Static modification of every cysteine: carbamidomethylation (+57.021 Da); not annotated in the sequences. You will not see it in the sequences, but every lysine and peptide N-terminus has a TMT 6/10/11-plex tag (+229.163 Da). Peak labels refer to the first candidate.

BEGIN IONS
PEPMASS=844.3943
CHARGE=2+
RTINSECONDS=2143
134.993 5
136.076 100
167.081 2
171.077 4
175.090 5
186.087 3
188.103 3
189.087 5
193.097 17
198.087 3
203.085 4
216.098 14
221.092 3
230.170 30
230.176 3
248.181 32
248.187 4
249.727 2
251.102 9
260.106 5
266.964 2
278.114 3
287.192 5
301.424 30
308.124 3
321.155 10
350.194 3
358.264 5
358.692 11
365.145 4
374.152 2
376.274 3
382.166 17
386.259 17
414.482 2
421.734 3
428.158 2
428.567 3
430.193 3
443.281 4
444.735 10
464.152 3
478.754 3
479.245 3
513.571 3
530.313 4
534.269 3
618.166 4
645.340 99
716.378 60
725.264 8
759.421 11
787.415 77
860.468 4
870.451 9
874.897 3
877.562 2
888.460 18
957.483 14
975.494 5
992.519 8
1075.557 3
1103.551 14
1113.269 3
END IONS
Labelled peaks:
mz,ion
287.192,b1 +G
386.259,b2 +V
443.281,b3 +G
530.313,b4 +S
645.340,b5 +N[+0.9840]
716.378,b6 +A
787.415,b7 +A
888.460,b8 +T
975.494,b9 +S
1103.551,b10 +Q
251.102,y2-H2O
308.124,y3-H2O
365.145,y4-H2O
870.451,b8-H2O
957.483,b9-H2O
358.264,a2
759.421,a7
860.468,a8
1075.557,a10
171.077,internal TS-H2O
175.090,internal MA-CO
186.087,internal AGG
188.103,internal SQ-CO
189.087,internal TS
193.097,internal GY-CO
198.087,internal SQ-H2O
203.085,internal MA
216.098,internal SQ
221.092,internal GY
260.106,internal QM
278.114,internal GGY
136.076,immonium Y
230.170,tag ion
Possible identities:
1) GVGSN[+0.9840]AATSQMAGGYS	99%
Mods: deamidation on N5 | Calculated monoisotopic mass: 1686.7722 Da | Error: +1.1 ppm | Explained intensity: 74% | Bond coverage: 10 of 15 | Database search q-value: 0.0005 | Source protein: Plasmolipin (Pllp, Q9DCU2) | Organism: Mus musculus

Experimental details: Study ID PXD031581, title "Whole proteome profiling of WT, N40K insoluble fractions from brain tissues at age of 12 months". The sample material stems from Mus musculus. Experimental condition: run type: fraction series; material: hippocampus; time: 12 months of age; extract: RIPA-insoluble fraction (8 M urea, 2% SDS); tmt mix: wild type and N40K transgenic; fraction: 29. The protease here was trypsin. These are HCD spectra acquired on Q Exactive HF.